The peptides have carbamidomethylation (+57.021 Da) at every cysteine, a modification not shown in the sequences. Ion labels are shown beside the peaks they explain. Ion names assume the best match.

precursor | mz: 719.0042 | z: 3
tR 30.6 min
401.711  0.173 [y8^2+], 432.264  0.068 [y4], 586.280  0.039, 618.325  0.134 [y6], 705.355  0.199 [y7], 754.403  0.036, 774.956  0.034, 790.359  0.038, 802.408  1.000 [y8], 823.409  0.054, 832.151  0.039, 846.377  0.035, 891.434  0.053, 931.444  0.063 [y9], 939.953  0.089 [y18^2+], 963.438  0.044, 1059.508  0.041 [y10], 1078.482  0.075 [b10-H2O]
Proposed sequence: EFSFGGKEVDQEPSGEGVTR
Posterior probability: 90%
Precursor mass error: +2.0 ppm
Intensity explained: 83%
Residues the ladder does not order: E1-F2, S3-D10, G15-E16, G17-R20

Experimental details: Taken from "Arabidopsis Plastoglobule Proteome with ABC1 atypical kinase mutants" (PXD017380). The analysed material came from Arabidopsis thaliana. Recorded for this sample: strain: Col-0; time: 2.5 weeks growth; medium: soil, 16 hour photoperiod. Peptides were produced with trypsin as the protease. Data acquired on Q Exactive.